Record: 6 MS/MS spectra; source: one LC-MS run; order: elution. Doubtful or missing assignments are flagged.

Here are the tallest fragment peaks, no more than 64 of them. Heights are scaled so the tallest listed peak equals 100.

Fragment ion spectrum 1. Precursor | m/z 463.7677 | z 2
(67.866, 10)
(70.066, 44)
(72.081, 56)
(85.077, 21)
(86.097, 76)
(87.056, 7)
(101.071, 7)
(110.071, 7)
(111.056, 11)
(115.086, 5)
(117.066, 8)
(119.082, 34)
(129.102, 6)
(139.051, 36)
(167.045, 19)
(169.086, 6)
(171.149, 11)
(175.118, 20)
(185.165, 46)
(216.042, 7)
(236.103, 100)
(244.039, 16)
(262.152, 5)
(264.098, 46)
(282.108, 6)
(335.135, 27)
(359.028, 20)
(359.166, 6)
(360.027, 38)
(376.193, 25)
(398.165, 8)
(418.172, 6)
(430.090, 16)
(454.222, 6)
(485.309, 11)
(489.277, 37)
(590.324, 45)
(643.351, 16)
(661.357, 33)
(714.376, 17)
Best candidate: not identified

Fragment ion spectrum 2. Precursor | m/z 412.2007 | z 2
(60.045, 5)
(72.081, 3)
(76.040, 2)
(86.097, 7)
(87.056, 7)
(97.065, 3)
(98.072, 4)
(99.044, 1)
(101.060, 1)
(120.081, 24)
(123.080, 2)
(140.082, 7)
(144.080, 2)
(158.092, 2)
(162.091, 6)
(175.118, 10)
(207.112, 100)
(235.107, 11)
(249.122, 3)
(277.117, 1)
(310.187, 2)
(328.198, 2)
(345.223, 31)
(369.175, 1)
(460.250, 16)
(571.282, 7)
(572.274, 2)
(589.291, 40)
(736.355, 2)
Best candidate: SFEVADR
Match confidence: more likely than not
Explained peaks: y(1) (175.118), y(4) (460.250), y(5) (589.291), y(6) (736.355), b(2) (235.107), y(1)-NH3 (158.092), y(5)-H2O (571.282), a(1) (60.045), a(2) (207.112), int FE-CO (249.122), int FE (277.117), immonium V (72.081), immonium F (120.081)

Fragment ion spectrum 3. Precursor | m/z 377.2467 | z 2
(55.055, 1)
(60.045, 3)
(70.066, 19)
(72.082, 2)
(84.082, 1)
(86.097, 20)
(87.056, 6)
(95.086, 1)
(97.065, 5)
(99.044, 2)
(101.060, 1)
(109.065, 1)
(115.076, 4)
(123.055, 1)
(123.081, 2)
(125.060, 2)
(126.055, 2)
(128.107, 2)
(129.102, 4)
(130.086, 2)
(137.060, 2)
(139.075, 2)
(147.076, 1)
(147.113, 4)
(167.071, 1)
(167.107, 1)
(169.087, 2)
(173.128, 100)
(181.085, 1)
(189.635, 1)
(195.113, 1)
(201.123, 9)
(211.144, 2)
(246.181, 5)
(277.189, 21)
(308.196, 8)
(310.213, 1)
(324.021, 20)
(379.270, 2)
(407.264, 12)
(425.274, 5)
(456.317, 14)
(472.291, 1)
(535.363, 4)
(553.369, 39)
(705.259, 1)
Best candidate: no reliable match

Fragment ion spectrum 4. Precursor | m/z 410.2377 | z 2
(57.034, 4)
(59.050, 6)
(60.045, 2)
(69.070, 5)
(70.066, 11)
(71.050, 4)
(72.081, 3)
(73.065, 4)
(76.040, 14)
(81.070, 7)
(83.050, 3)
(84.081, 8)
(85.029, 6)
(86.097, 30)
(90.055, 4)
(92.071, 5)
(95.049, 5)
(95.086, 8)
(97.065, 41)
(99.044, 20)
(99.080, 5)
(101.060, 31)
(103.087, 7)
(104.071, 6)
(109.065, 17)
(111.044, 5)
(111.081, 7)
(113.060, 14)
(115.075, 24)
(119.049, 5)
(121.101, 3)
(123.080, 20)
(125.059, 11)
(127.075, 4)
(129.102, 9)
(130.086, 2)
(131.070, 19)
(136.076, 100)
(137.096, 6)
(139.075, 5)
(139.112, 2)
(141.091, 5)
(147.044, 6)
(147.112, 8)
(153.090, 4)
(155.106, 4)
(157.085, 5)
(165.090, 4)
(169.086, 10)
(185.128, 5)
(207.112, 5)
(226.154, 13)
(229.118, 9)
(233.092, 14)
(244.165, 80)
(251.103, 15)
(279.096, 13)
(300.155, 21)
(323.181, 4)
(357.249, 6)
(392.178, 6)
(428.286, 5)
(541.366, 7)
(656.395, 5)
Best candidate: no reliable match

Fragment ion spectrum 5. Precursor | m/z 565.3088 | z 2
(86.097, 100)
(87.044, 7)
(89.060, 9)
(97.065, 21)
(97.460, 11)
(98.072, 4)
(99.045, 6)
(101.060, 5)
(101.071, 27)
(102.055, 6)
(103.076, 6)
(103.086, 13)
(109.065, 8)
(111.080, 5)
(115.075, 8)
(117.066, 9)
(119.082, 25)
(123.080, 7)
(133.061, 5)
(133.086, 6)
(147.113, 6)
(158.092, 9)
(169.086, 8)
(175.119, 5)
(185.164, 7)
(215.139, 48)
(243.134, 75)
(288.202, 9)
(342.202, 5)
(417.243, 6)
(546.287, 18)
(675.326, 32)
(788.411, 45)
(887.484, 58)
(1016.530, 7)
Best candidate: unidentified

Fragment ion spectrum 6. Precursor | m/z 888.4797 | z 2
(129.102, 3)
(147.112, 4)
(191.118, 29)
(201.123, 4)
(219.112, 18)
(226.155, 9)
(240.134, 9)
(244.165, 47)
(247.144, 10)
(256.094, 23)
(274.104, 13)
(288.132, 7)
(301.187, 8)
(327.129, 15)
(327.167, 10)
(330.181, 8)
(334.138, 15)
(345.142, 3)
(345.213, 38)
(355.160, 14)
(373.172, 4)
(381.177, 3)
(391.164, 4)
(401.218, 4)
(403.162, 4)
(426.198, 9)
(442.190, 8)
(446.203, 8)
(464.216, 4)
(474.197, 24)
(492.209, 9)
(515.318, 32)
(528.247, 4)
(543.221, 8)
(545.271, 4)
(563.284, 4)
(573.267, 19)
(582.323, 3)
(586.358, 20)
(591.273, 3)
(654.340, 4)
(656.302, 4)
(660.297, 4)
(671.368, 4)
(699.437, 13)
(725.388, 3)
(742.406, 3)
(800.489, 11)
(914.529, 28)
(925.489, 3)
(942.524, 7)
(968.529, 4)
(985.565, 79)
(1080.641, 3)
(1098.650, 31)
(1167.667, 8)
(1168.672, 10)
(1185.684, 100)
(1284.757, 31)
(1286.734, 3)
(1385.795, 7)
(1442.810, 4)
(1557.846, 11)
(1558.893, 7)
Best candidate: no peptide assigned

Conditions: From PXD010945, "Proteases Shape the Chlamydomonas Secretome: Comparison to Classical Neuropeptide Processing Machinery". This sample is of Chlamydomonas reinhardtii origin. Experimental condition: material: soluble secretome of mating gametes; extract: SDS-PAGE gel slice, tryptic digest. The protease used was trypsin. The measurements were made on Orbitrap Fusion.